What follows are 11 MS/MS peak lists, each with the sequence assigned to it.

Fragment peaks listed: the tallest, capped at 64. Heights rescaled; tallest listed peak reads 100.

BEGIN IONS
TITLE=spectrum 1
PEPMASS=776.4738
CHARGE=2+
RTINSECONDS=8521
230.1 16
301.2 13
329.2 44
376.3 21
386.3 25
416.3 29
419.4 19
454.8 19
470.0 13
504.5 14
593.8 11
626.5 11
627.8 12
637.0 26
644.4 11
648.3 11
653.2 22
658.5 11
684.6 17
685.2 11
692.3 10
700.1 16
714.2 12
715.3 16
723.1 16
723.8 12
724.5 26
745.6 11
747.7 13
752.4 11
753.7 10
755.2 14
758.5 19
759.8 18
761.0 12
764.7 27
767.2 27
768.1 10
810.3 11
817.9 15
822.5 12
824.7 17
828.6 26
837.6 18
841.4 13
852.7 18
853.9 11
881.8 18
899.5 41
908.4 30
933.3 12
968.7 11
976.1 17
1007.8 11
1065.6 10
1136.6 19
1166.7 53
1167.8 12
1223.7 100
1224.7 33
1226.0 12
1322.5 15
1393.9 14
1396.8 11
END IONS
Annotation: {"a1": 301.2, "b1": 329.2, "b2": 386.3, "y4": 416.3, "y6": 644.4, "y7": 715.3, "b6": 724.5, "y8": 828.6, "b7": 837.6, "y9": 899.5, "b8": 908.4, "b9": 1007.8, "b10": 1136.6, "y12": 1166.7, "y12 M+1": 1167.8, "y13": 1223.7, "y13 M+1": 1224.7}
Leading candidate: (tmt)-VGPAVALAVEALGR 99%
Calculated monoisotopic mass: 1550.9347 Da; Share of listed intensity explained: 42%

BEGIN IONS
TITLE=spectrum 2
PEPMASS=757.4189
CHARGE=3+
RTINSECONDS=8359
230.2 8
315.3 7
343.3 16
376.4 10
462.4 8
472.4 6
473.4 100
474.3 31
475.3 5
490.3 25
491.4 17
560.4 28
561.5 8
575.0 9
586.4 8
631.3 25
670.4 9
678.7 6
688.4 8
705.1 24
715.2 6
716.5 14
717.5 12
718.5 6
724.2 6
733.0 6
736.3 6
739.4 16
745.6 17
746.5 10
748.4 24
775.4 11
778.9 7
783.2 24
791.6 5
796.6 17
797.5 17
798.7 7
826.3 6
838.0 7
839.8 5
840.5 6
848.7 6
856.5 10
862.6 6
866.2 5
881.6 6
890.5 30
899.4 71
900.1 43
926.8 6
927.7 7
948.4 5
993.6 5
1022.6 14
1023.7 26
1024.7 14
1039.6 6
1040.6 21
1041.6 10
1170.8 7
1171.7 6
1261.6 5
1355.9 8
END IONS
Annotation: {"a1": 315.3, "b1": 343.3, "y1": 376.4, "y2": 473.4, "y2 M+1": 474.3, "y3": 560.4, "y3 M+1": 561.5, "b9^2": 575.0, "b10^2": 631.3, "y4-H2O": 670.4, "y4": 688.4, "b11^2": 705.1, "y11^2": 736.3, "b12-H2O^2": 739.4, "b12^2": 748.4, "y5": 775.4, "b13-H2O^2": 783.2, "y6": 862.6, "b15-H2O^2": 890.5, "b15^2": 899.4, "b10": 1261.6}
Leading candidate: (tmt)-IGQSALYDALFSSQSPK(tmt) 99%
Calculated monoisotopic mass: 2269.2360 Da; Share of listed intensity explained: 51%

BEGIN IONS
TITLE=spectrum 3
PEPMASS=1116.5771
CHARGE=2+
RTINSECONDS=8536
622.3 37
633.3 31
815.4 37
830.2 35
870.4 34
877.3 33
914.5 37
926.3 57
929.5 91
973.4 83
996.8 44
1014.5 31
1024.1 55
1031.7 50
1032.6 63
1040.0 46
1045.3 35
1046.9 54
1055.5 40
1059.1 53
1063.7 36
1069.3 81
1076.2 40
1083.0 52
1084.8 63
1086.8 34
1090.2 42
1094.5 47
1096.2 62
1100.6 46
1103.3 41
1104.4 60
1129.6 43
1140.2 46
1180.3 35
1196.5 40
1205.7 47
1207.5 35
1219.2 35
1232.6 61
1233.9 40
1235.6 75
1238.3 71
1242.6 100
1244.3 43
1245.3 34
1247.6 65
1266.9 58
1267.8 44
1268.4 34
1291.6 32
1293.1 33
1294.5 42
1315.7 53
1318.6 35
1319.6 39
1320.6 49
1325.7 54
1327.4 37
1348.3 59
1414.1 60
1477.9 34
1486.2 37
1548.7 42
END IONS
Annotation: {"b5": 815.4, "y7": 877.3, "b6": 914.5, "b8": 1129.6, "b9": 1242.6, "y11": 1318.6}
Leading candidate: (tmt)-ELQNTVSQLLESEGWNR 90%
Calculated monoisotopic mass: 2231.1385 Da; Share of listed intensity explained: 9%

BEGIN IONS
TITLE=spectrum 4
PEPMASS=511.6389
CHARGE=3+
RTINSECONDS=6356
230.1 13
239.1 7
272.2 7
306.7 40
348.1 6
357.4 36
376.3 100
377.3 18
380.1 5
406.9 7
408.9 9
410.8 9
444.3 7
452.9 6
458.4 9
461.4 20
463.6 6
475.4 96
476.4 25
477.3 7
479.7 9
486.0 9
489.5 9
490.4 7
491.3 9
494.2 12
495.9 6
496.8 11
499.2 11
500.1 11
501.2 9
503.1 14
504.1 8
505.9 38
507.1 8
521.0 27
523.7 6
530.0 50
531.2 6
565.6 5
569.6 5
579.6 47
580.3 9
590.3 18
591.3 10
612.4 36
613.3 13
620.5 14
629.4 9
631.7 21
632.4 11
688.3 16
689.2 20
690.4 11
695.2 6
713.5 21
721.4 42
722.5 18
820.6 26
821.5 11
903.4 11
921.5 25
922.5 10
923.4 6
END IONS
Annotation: {"y3^2": 306.7, "y4^2": 357.4, "y1": 376.3, "y1 M+1": 377.3, "y5^2": 406.9, "b6^2": 410.8, "b7^2": 461.4, "y2": 475.4, "y2 M+1": 476.4, "a3": 491.3, "p-H2O^3": 505.9, "b8-H2O^2": 521.0, "b8^2": 530.0, "b9^2": 579.6, "b4": 590.3, "y3": 612.4, "y3 M+1": 613.3, "y4": 713.5, "b5": 721.4, "b5 M+1": 722.5, "b6": 820.6, "b6 M+1": 821.5, "b7": 921.5, "b7 M+1": 922.5}
Leading candidate: (tmt)-AAFAMVTHVK(tmt) 99%
Calculated monoisotopic mass: 1531.8951 Da; Share of listed intensity explained: 67%

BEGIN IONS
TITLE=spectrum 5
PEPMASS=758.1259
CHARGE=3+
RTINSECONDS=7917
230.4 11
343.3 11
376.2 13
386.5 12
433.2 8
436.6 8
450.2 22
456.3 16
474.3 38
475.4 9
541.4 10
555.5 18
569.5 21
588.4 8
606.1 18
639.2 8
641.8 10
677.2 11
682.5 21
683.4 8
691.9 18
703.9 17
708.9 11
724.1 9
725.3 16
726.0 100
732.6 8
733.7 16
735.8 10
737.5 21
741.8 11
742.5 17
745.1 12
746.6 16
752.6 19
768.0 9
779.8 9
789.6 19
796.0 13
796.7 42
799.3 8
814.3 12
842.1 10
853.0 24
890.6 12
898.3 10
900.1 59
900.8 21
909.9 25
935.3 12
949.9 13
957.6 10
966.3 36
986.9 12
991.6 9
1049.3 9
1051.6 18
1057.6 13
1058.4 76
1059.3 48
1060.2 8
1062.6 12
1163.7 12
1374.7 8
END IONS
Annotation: {"b3^2 or a2": 386.5, "y4": 474.3, "y4 M+1": 475.4, "b6^2": 555.5, "b7^2": 606.1, "y12^2": 639.2, "b8^2": 641.8, "b10-H2O^2": 733.7, "b10^2 or y14-H2O^2": 742.5, "p-H2O^3": 752.6, "y7": 789.6, "b11^2": 799.3, "y8": 890.6, "b13^2": 900.1, "b14^2": 949.9, "y16^2": 986.9, "y9": 991.6, "y10": 1062.6, "y11": 1163.7}
Leading candidate: (tmt)-ALK(tmt)QPLTATTLSDVLSR 99%
Calculated monoisotopic mass: 2271.3568 Da; Share of listed intensity explained: 28%

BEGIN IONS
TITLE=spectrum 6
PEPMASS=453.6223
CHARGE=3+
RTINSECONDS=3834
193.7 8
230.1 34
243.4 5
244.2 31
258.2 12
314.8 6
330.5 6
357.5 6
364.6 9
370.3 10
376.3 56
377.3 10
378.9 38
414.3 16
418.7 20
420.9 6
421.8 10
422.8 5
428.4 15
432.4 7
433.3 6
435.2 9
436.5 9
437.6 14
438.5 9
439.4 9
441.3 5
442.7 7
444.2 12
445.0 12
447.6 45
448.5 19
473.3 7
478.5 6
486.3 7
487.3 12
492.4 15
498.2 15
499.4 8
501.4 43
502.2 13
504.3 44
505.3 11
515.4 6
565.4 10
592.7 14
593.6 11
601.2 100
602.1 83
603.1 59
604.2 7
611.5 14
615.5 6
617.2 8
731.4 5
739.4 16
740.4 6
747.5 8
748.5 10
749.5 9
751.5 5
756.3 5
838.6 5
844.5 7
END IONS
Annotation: {"b1^2": 193.7, "b2^2": 258.2, "b3^2": 314.8, "y1": 376.3, "y1 M+1": 377.3, "b4^2": 378.9, "b5^2": 428.4, "p-H2O^3": 447.6, "y2-H2O": 486.3, "b6^2": 492.4, "b2-NH3": 498.2, "y2": 504.3, "y2 M+1": 505.3, "b2": 515.4, "y4": 731.4, "b4": 756.3, "y5": 844.5}
Leading candidate: (tmt)-RELQVQK(tmt) 99%
Calculated monoisotopic mass: 1357.8447 Da; Share of listed intensity explained: 30%

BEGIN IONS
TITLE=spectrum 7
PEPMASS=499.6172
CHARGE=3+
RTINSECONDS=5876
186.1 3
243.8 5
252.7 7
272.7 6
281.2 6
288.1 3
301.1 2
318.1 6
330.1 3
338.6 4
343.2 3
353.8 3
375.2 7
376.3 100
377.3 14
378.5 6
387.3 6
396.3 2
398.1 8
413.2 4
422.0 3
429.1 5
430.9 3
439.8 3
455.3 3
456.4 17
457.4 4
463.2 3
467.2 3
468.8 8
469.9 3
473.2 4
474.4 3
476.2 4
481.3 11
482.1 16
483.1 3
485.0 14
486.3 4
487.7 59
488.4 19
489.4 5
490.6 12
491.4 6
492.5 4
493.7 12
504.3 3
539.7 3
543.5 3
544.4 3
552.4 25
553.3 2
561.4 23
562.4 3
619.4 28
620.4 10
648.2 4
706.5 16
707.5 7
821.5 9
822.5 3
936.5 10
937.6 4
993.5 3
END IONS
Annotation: {"b1": 343.2, "b4^2": 353.8, "y1": 376.3, "y1 M+1": 377.3, "y5^2": 396.3, "y6^2": 439.8, "b2": 456.4, "b2 M+1": 457.4, "b6^2": 468.8, "b7-H2O^2": 488.4, "p-H2O^3": 493.7, "y2": 504.3, "b8-H2O^2": 552.4, "y3 or b8^2": 561.4, "b3": 619.4, "b3 M+1": 620.4, "b4": 706.5, "b4 M+1": 707.5, "b5": 821.5, "b5 M+1": 822.5, "b6": 936.5, "b6 M+1": 937.6, "b7": 993.5}
Leading candidate: (tmt)-ILYSDDGQK(tmt) 99%
Calculated monoisotopic mass: 1495.8288 Da; Share of listed intensity explained: 55%

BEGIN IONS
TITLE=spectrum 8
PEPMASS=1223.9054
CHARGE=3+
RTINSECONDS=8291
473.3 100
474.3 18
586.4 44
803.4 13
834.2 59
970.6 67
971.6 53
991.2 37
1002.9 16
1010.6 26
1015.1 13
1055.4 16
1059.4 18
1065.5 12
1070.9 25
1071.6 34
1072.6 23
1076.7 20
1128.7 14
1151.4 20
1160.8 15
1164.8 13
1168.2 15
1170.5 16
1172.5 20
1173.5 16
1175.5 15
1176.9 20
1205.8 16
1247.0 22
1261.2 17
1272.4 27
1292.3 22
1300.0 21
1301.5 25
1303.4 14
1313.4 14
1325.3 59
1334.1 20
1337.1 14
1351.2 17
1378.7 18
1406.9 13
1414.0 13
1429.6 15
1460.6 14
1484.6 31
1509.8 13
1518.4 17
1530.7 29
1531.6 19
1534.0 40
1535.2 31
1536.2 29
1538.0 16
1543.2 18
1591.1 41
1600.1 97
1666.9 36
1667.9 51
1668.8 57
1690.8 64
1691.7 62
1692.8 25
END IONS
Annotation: {"y2": 473.3, "y2 M+1": 474.3, "y3": 586.4, "y7": 970.6, "y7 M+1": 971.6, "y17^2": 1070.9, "y8": 1071.6, "y8 M+1": 1072.6, "b18^2": 1170.5, "b8": 1172.5, "b8 M+1": 1173.5, "b20^2": 1300.0, "b9": 1301.5, "y22^2": 1378.7, "b10": 1429.6, "b11": 1530.7, "b11 M+1": 1531.6, "b12": 1690.8, "b12 M+1": 1691.7}
Leading candidate: (tmt)-VPDDEEEEEQTC(cam)PSTFSEEMTPTSVIPK(tmt) 90%
Calculated monoisotopic mass: 3668.7003 Da; Share of listed intensity explained: 37%

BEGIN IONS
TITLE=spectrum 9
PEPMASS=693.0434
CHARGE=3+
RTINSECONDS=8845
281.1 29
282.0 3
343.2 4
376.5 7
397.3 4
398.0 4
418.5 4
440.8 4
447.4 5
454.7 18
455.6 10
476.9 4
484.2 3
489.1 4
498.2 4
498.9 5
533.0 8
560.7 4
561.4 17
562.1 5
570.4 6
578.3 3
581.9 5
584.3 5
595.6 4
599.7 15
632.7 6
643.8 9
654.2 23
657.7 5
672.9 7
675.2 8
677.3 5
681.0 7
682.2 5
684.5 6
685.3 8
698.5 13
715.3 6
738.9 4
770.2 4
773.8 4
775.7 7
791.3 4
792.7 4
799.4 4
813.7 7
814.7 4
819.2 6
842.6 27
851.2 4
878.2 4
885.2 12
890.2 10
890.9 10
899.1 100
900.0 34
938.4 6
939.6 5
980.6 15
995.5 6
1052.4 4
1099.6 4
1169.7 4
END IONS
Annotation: {"y2": 281.1, "b1": 343.2, "b8-H2O^2 or y10-H2O^2": 533.0, "b9-H2O^2": 561.4, "b9^2": 570.4, "b3": 584.3, "b10^2": 643.8, "y6": 677.3, "b4": 698.5, "y7": 791.3, "b14^2": 842.6, "b15-H2O^2": 890.2, "b15^2": 899.1, "y8": 938.4, "b16^2": 980.6, "y11": 1169.7}
Leading candidate: (tmt)-ILQNPISSGFNPEGIYV 90%
Calculated monoisotopic mass: 2076.1094 Da; Share of listed intensity explained: 45%

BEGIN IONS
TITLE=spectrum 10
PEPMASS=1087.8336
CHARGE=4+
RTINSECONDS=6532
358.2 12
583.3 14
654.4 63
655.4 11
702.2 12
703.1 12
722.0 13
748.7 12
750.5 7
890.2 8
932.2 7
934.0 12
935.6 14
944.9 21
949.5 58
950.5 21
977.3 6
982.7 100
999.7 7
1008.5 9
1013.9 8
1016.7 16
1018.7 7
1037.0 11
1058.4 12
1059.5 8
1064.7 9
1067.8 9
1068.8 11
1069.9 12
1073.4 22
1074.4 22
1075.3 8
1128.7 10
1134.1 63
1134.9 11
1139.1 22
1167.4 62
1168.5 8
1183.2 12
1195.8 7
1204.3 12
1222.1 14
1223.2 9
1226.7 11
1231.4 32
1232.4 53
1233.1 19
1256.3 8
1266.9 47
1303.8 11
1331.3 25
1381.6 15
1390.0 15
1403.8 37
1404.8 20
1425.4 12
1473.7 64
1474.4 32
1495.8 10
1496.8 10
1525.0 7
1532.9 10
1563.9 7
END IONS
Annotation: {"b1": 358.2, "b3": 583.3, "b4": 654.4, "b4 M+1": 655.4, "y10^2": 748.7, "y14^2": 934.0, "b7": 949.5, "b7 M+1": 950.5, "y25^3": 982.7, "a8": 1018.7, "b18^2": 1037.0, "y29^3": 1134.1, "y18^2": 1139.1, "y19^2": 1167.4, "y20^2": 1231.4, "y32^3": 1232.4, "y33^3": 1256.3, "y21^2": 1266.9, "y23^2": 1381.6, "b11": 1403.8, "b11 M+1": 1404.8, "y25^2": 1473.7, "y10": 1495.8, "y10 M+1": 1496.8}
Leading candidate: (tmt)-QPQAPPTPQQTPSTQAQGLPAQAQATPQHQQQLFLK(tmt) 90%
Calculated monoisotopic mass: 4347.3130 Da; Share of listed intensity explained: 61%

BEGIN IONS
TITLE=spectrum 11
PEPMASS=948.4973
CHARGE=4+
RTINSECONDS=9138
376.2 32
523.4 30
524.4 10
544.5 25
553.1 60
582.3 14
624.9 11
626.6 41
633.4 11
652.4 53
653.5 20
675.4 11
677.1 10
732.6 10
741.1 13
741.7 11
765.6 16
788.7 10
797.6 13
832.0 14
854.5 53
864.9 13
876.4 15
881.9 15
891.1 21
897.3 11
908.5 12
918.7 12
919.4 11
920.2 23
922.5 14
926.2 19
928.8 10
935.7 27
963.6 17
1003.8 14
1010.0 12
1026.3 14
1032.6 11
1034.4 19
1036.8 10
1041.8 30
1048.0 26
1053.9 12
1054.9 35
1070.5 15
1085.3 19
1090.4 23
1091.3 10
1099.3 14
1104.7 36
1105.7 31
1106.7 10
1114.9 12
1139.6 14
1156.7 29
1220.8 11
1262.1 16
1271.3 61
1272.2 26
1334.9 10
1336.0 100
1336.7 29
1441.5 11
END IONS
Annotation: {"y1": 376.2, "y2": 523.4, "y2 M+1": 524.4, "y7^2": 553.1, "y8^2": 626.6, "y3": 652.4, "y3 M+1": 653.5, "b4": 675.4, "y9^2": 677.1, "y10^2": 741.1, "y4": 765.6, "y7": 1104.7, "y7 M+1": 1105.7}
Leading candidate: (tmt)-SQTESIQQDYTTILSC(cam)LIQTFPNQLEFK(tmt) 90%
Calculated monoisotopic mass: 3789.9541 Da; Share of listed intensity explained: 27%

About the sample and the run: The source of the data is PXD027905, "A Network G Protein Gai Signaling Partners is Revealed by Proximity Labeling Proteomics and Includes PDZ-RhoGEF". The analysed material came from Homo sapiens. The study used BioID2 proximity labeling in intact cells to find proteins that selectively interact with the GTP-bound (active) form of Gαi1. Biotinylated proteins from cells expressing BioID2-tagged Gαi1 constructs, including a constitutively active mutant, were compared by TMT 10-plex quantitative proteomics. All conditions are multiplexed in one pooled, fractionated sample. Enzyme: trypsin. Instrument: Orbitrap Fusion (fragmentation by CID). Fragment tolerance: 0.5 m/z.